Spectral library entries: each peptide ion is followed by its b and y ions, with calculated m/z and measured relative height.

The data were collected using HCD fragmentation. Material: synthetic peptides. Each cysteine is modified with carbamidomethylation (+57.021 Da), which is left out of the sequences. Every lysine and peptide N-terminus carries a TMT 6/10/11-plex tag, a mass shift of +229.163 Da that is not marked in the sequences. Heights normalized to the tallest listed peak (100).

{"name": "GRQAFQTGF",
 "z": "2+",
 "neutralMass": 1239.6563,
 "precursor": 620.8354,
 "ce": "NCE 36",
 "ms2": [[166.0863,63,"y1"],[223.1077,51,"y2"],[321.6979,17,"b4^2+"],[324.1554,19,"y3"],[395.2321,31,"b5^2+"],[443.2928,20,"b2"],[459.2614,100,"b6^2+"],[509.7852,41,"b7^2+"],[538.2960,42,"b8^2+"],[571.3514,5,"b3"],[642.3885,14,"b4"],[789.4569,44,"b5"],[917.5154,36,"b6"],[1018.5632,5,"b7"],[1075.5846,7,"b8"]]}

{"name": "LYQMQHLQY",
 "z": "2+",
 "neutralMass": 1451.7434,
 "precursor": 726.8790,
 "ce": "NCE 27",
 "ms2": [[182.0812,1,"y1"],[310.1397,7,"y2"],[343.2543,6,"b1"],[423.2238,3,"y3"],[506.3176,3,"b2"],[515.7707,100,"b6^2+"],[560.2827,8,"y4"],[572.3127,56,"b7^2+"],[634.3762,15,"b3"],[636.3420,69,"b8^2+"],[765.4167,18,"b4"],[819.3818,2,"y6"],[893.4752,82,"b5"],[1030.5342,29,"b6"],[1143.6182,17,"b7"]]}

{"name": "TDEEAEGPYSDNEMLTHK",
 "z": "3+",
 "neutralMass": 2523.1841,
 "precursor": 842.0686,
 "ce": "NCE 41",
 "ms2": [[257.1710,29,"y2^2+"],[307.6948,8,"y3^2+"],[331.2179,10,"b1"],[364.2368,2,"y4^2+"],[376.2757,100,"y1"],[429.7571,2,"y5^2+"],[446.2448,43,"b2"],[513.3347,62,"y2"],[575.2874,29,"b3"],[614.3823,45,"y3"],[704.3300,69,"b4"],[727.4664,19,"y4"],[775.3671,57,"b5"],[858.5069,8,"y5"],[904.4097,50,"b6"],[961.4312,81,"b7"],[1058.4840,4,"b8"],[1101.5924,3,"y7"],[1216.6194,2,"y8"],[1221.5472,7,"b9"],[1303.6514,2,"y9"],[1423.6062,4,"b11"]]}

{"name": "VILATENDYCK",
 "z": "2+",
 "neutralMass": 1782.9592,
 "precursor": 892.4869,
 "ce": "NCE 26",
 "ms2": [[329.2386,100,"b1"],[376.2757,26,"y1"],[442.3227,86,"b2"],[536.3064,23,"y2"],[555.4067,77,"b3"],[626.4438,52,"b4"],[699.3697,75,"y3"],[727.4915,19,"b5"],[814.3967,17,"y4"],[856.5341,21,"b6"],[928.4396,28,"y5"],[970.5771,9,"b7"],[1057.4822,20,"y6"],[1085.6040,43,"b8"],[1158.5299,48,"y7"],[1229.5670,55,"y8"],[1248.6674,7,"b9"],[1342.6510,52,"y9"],[1408.6980,6,"b10"],[1455.7351,53,"y10"]]}

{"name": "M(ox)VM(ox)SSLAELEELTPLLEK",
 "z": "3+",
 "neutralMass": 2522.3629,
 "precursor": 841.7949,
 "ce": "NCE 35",
 "ms2": [[376.2757,24,"y1"],[414.7733,11,"y5^2+"],[465.2971,3,"y6^2+"],[476.2740,1,"b2"],[505.3183,26,"y2"],[618.4024,26,"y3"],[623.3094,5,"b3"],[710.3414,4,"b4"],[731.4865,11,"y4"],[797.3735,10,"b5"],[828.5392,100,"y5"],[910.4575,21,"b6"],[929.5869,27,"y6"],[981.4946,17,"b7"],[1042.6710,7,"y7"],[1110.5372,33,"b8"],[1171.7135,5,"y8"],[1223.6213,8,"b9"],[1300.7561,3,"y9"],[1352.6639,4,"b10"],[1481.7065,4,"b11"]]}

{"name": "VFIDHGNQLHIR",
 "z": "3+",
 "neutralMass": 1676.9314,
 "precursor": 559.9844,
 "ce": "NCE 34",
 "ms2": [[175.1190,36,"y1"],[288.2030,10,"y2"],[329.2386,19,"b1"],[419.2381,4,"y7^2+"],[421.2421,26,"b5^2+"],[425.2619,26,"y3"],[449.7528,19,"b6^2+"],[476.3070,23,"b2"],[487.7676,22,"y8^2+"],[506.7743,21,"b7^2+"],[538.3460,17,"y4"],[570.8036,15,"b8^2+"],[589.3911,10,"b3"],[627.3456,7,"b9^2+"],[666.4045,15,"y5"],[695.8751,4,"b10^2+"],[704.4180,100,"b4"],[780.4475,20,"y6"],[837.4689,50,"y7"],[841.4769,4,"b5"],[974.5279,4,"y8"]]}

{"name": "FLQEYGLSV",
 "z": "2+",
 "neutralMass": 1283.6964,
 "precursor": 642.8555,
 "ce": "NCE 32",
 "ms2": [[118.0863,9,"y1"],[205.1183,56,"y2"],[318.2024,2,"y3"],[375.2238,1,"y4"],[377.2386,6,"b1"],[490.3227,13,"b2"],[618.3813,23,"b3"],[747.4238,67,"b4"],[910.4872,23,"b5"],[967.5087,100,"b6"],[1080.5928,23,"b7"],[1167.6248,5,"b8"]]}

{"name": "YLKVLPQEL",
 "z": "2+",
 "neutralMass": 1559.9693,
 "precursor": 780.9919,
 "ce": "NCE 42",
 "ms2": [[132.1019,9,"y1"],[389.2031,2,"y3"],[393.2336,46,"b1"],[481.8256,100,"b4^2+"],[486.2558,13,"y4"],[506.3176,34,"b2"],[538.3676,66,"b5^2+"],[586.8940,3,"b6^2+"],[599.3399,1,"y5"],[650.9233,11,"b7^2+"],[715.4446,3,"b8^2+"],[863.5755,37,"b3"],[962.6439,18,"b4"],[1055.6663,1,"y7"],[1075.7280,5,"b5"]]}

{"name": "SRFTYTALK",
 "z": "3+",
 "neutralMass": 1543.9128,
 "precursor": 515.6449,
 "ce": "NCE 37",
 "ms2": [[237.1553,28,"b2^2+"],[245.1835,5,"y2^2+"],[310.6895,3,"b3^2+"],[317.2022,3,"b1"],[361.2133,11,"b4^2+"],[376.2757,100,"y1"],[442.7450,7,"b5^2+"],[473.3033,4,"b2"],[489.3598,79,"y2"],[493.2689,27,"b6^2+"],[528.7874,31,"b7^2+"],[560.3969,63,"y3"],[585.3295,13,"b8^2+"],[614.8662,1,"y8^2+"],[661.4446,38,"y4"],[721.4194,2,"b4"],[824.5079,8,"y5"],[884.4828,2,"b5"],[925.5556,3,"y6"],[985.5305,3,"b6"],[1056.5675,7,"b7"],[1072.6240,2,"y7"],[1169.6516,6,"b8"]]}

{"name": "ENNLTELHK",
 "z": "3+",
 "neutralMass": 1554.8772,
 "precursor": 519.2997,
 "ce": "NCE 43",
 "ms2": [[257.1710,51,"y2^2+"],[313.7130,3,"y3^2+"],[359.2128,19,"b1"],[376.2757,100,"y1"],[473.2557,42,"b2"],[513.3347,56,"y2"],[587.2986,93,"b3"],[626.4187,11,"y3"],[700.3827,21,"b4"],[755.4613,6,"y4"],[801.4304,11,"b5"],[856.5090,5,"y5"],[930.4730,13,"b6"]]}

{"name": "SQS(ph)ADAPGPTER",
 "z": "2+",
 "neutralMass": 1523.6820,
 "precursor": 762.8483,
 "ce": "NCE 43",
 "ms2": [[175.1190,55,"y1"],[304.1616,8,"y2"],[317.2022,27,"b1"],[445.2608,19,"b2"],[502.2620,10,"y4"],[559.2834,11,"y5"],[656.3362,34,"y6"],[727.3734,100,"y7"],[798.3232,5,"b5"],[842.4003,5,"y8"],[913.4374,4,"y9"]]}

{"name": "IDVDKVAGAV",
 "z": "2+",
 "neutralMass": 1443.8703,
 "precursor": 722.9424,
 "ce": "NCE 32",
 "ms2": [[118.0863,1,"y1"],[189.1234,2,"y2"],[317.1819,1,"y4"],[343.2543,32,"b1"],[416.2504,1,"y5"],[458.2812,56,"b2"],[515.3209,29,"b5^2+"],[557.3496,10,"b3"],[564.8551,68,"b6^2+"],[600.3737,91,"b7^2+"],[628.8843,65,"b8^2+"],[664.4030,100,"b9^2+"],[672.3766,58,"b4"],[773.5082,42,"y6"],[888.5352,9,"y7"],[987.6036,18,"y8"],[1029.6345,1,"b5"],[1102.6306,18,"y9"]]}